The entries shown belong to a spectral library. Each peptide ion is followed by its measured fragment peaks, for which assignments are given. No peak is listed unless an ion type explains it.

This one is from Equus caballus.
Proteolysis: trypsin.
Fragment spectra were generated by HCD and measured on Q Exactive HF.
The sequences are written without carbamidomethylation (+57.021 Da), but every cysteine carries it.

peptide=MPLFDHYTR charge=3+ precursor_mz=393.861
86.097 681 imm L/I
88.040 23 imm D
104.054 999 imm M
110.072 253 imm H
112.088 35 imm R-NH3
120.082 319 imm F
136.076 617 imm Y
158.093 45 y1-NH3
175.120 399 y1
183.150 615 int. PL-CO
201.107 32 a2
211.145 265 int. PL
225.099 18 int. DH-CO
233.166 96 int. LF-CO
253.095 27 int. DH
261.160 33 int. LF
276.168 108 y2
288.649 160 y4++
301.133 19 int. HY
337.160 21 y5-H2O++
346.163 86 y5++
350.180 167 y8+++
400.164 42 int. FDH
410.693 58 y6-H2O++
419.698 234 y6++
439.232 257 y3
467.233 30 y7-H2O++
473.242 60 int. PLFD
476.240 307 y7++
524.767 142 y8++
576.291 399 y4
691.318 264 y5
820.382 31 y6-H2O
821.364 25 y6-NH3
838.387 460 y6
951.472 196 y7
Reliability: 99%

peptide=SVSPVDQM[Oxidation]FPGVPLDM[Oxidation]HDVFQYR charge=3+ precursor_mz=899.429
187.109 286 b2
254.151 184 int. PGV
312.157 247 int. PVD
326.173 135 int. PLD
353.184 137 b4-H2O
391.129 148 int. DQM[Oxidation]
399.187 138 int. SPVD
440.214 118 int. PVDQ
482.736 92 y7++
556.256 131 y8++
587.250 90 int. PVDQM[Oxidation]
613.318 187 y4
670.317 94 y10++
686.838 408 y11-CH4SO++
712.381 214 y5
718.838 999 y11++
768.369 116 y12++
808.380 331 y20+++
813.410 294 y14-CH4SO++
827.404 259 y6
837.386 116 y21+++
845.410 715 y14++
886.944 95 y15-CH4SO++
918.948 280 y15++
964.468 244 y7
992.462 92 y16++
1047.500 166 y8-CH4SO
1047.974 89 y17-NH3++
1111.506 205 y8
1114.006 130 y18++
1162.536 129 y9-CH4SO
1226.536 127 y9
1372.674 525 y11-CH4SO
1436.670 773 y11
1625.815 146 y14-CH4SO
1689.816 239 y14
Reliability: 99%

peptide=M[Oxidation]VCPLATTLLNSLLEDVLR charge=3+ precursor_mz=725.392
173.129 234 int. SL-CO
175.120 174 y1
183.114 59 b2-CH4SO
183.150 96 int. PL-CO
187.145 56 int. TL-CO
197.129 74 int. TL-H2O
199.181 65 int. LL-CO
201.124 131 int. SL
202.083 53 int. NS
211.145 81 int. PL
215.140 125 int. TL
219.117 254 a2
227.177 52 int. LL
228.136 90 int. LN
247.112 170 b2
271.178 45 y2-NH3
282.184 44 int. PLA
288.205 85 y2
297.157 83 int. LNS-H2O
315.168 81 int. LNS
343.145 57 b3-CH4SO
383.230 56 int. PLAT
387.275 206 y3
407.144 352 b3
442.211 48 int. CPLA
470.248 63 int. VCPL
613.334 42 y5-H2O
617.280 150 b5
631.343 540 y5
744.428 996 y6
771.358 130 b7-H2O
789.373 90 b7
857.514 415 y7
872.403 294 b8-H2O
890.415 206 b8
944.545 548 y8
985.490 136 b9-H2O
1003.499 158 b9
1040.581 102 y9-H2O
1041.564 279 y9-NH3
1058.589 999 y9
1116.582 55 b10
1153.669 48 y10-H2O
1154.651 189 y10-NH3
1171.673 369 y10
1284.764 63 y11
Reliability: 99%

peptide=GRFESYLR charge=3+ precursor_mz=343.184
84.045 245 imm E-H2O
86.097 410 imm L/I
102.056 363 imm E
112.088 58 imm R-NH3
120.082 498 imm F
136.076 908 imm Y
144.606 18 y2++
158.093 95 y1-NH3
175.120 564 y1
197.104 397 b2-NH3
214.131 464 b2
223.109 125 int. SY-CO
226.137 42 y3++
249.125 83 int. FE-CO
249.161 57 int. YL-CO
251.104 36 int. SY
271.178 138 y2-NH3
277.119 35 int. FE
277.155 22 int. YL
288.204 999 y2
333.205 146 a3
361.201 230 b3
434.239 26 y3-NH3
451.269 465 y3
462.248 144 a4
490.243 268 b4
520.288 57 y4-H2O
538.302 318 y4
549.282 90 a5
559.265 111 b5-H2O
577.276 181 b5
649.335 51 y5-H2O
Reliability: 99%

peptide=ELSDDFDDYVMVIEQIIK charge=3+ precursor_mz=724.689
173.129 198 int. LS-CO
185.166 93 int. VI-CO
201.125 90 int. LS
203.068 75 int. SD
203.122 360 int. VM-CO
213.161 82 int. VI
215.140 428 a2
225.125 100 b2-H2O
231.062 60 int. DD
231.117 226 int. VM
235.109 49 int. DF-CO
240.098 65 int. EQ-H2O
242.151 55 int. QI
243.135 207 b2
251.104 57 int. DY-CO
258.111 135 int. EQ
260.198 208 y2
263.103 54 int. DF
279.100 52 int. DY
312.157 96 b3-H2O
318.095 241 int. SDD
342.203 55 int. VIE
344.200 65 int. MVI
353.183 80 int. IEQ-H2O
371.194 417 int. IEQ
373.283 109 y3
378.128 149 int. DDF
394.127 56 int. DDY
427.186 85 b4-H2O
470.262 123 int. VIEQ
473.244 55 int. MVIE
483.331 51 y4-H2O
501.342 223 y4
542.212 238 b5-H2O
560.224 71 b5
612.369 64 y5-H2O
630.385 515 y5
689.279 109 b6-H2O
707.291 48 b6
743.469 975 y6
822.326 71 b7
842.540 749 y7
919.333 115 b8-H2O
937.346 348 b8
973.579 999 y8
1072.645 128 y9
1082.394 105 b9-H2O
1100.411 245 b9
1181.461 60 b10-H2O
1199.480 140 b10
1330.520 50 b11
Reliability: 99%